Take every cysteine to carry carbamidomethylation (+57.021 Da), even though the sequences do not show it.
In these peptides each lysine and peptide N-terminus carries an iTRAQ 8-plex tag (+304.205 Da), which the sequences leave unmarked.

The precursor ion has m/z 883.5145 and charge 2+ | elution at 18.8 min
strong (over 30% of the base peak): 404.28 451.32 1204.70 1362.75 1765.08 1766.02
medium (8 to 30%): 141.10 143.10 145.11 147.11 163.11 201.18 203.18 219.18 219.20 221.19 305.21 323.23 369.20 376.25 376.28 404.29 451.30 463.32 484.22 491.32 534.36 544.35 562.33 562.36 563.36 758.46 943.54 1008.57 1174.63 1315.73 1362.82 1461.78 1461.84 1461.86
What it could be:
1. VSAPVGQMQLK, very strong, 99%
Chemical formula: C64[13C]14H136N20[15N]2O21S
Calculated mass: 1765.0381 Da
Precursor error: -13.4 ppm
Bonds covered: 6 of 10
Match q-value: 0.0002
Observed mass: 1765.014 Da
Residues the ladder does not order: P4-V5, G6-Q7, M8-L10
Peaks accounted for:
- a1, 376.28
- b1, 404.28
- y1, 451.32
- a2, 463.32
- b2, 491.32
- a3, 534.36
- b3-H2O, 544.35
- b3, 562.36
- b5, 758.46
- b7, 943.54
- y6, 1008.57
- y8, 1204.70
- b10, 1315.73
- y10, 1362.75

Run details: The biological source of the sample is Arachis hypogaea. Recorded for this sample: run type: fraction series; material: shell; extract: high-pH reversed-phase peptide fraction; itraq channels: mixed treatment conditions. The peptides come from proteins digested with trypsin. Analysis was carried out on TripleTOF 5600.